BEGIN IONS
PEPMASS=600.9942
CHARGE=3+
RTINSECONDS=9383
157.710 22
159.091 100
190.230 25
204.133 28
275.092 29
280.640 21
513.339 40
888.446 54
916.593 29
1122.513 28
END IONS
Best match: RGLFIDGEWVDPVLGK
ID confidence: 60%
Precursor neutral mass: 1799.961 Da
Ion assignments: W immonium at 159.091, y2 at 204.133, y5 at 513.339, b8 at 888.446

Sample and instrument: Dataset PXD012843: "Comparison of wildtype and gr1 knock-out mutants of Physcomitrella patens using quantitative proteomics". Species of origin: Physcomitrium patens. Sample details: material: protonema; treatment: low light; mixed genotypes: wild type background (plastid roGFP2 sensor line) and gr1 knockout. Digestion protease: trypsin. Which instrument and fragmentation? Q Exactive and HCD.